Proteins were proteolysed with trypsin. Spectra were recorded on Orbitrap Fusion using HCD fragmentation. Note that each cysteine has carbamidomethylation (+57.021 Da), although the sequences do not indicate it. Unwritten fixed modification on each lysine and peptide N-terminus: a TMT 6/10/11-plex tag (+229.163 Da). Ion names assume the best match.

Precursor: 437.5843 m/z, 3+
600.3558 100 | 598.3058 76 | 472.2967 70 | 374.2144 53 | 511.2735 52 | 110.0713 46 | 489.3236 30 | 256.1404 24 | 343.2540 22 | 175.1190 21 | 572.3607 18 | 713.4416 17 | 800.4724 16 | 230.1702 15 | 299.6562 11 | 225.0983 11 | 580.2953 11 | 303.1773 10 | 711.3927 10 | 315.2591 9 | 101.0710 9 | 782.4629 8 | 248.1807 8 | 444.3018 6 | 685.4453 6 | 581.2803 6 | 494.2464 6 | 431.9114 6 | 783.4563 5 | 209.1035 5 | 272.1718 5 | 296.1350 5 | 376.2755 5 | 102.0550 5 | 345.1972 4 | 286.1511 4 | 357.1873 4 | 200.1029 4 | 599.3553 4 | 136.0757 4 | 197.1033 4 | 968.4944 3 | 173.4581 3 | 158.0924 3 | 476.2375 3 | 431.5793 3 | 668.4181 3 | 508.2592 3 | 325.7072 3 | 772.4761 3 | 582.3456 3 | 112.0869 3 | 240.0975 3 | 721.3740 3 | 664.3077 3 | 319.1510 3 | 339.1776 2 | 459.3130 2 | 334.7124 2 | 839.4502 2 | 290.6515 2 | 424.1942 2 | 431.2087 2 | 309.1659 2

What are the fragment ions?
y1+: 175.1190
y2+: 303.1773
y3+: 374.2144
y4+: 511.2735
y4++: 256.1404
y5+: 598.3058
y5++: 299.6562
y6+: 711.3927
y7+: 839.4502
y8+: 968.4944
b1+: 343.2540
b2+: 472.2967
b3+: 600.3558
b4+: 713.4416
b5+: 800.4724
y1-NH3+: 158.0924
y2-NH3+: 286.1511
y3-NH3+: 357.1873
y4-NH3+: 494.2464
y5-H2O+: 580.2953
y5-NH3+: 581.2803
y5-H2O++: 290.6515
y8-NH3++: 476.2375
b3-H2O+: 582.3456
b5-H2O+: 782.4629
a1+: 315.2591
a2+: 444.3018
a3+: 572.3607
a4+: 685.4453
a5+: 772.4761
precursor-H2O+++: 431.5793
precursor-NH3+++: 431.9114
SH-CO internal: 197.1033
AQ internal: 200.1029
HA internal: 209.1035
SH internal: 225.0983
SHA internal: 296.1350
SHAQ internal: 424.1942
immonium Q: 101.0710
immonium E: 102.0550
immonium H: 110.0713
immonium R-NH3: 112.0869
intact tag: 230.1702

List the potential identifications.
{"IEQISHAQR": "high, 99%"}